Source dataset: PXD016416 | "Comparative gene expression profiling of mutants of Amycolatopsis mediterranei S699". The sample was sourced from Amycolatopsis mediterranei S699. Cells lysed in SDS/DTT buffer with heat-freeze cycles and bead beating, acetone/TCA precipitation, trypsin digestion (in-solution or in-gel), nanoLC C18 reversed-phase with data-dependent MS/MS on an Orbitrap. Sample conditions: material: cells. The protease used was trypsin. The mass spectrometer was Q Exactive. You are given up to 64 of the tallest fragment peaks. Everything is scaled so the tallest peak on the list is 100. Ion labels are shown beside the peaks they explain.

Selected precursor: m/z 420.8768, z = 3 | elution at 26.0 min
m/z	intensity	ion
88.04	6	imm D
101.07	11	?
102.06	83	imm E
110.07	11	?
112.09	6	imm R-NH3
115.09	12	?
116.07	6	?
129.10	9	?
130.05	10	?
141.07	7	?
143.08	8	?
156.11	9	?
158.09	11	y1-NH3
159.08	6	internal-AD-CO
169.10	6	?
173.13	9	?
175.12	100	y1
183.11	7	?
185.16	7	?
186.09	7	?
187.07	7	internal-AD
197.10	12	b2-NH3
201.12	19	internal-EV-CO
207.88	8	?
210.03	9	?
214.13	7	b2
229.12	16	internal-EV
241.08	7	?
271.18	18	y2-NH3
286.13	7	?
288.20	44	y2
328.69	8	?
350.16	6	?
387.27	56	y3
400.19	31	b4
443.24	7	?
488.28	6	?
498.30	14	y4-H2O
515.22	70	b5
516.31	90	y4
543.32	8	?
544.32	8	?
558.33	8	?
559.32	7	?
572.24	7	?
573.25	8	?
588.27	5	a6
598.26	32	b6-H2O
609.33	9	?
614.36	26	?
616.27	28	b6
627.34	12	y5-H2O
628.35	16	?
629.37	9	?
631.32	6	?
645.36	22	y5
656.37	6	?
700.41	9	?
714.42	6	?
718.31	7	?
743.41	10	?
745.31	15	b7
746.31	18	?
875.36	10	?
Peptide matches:
  GRADDTEEVIR	99%
Modifications: none; Theoretical neutral mass: 1259.6106 Da; Explained intensity: 67%; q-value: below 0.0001; Protein: Adenylate kinase (adk, A0A9R0NRA5); Position in protein: 129-139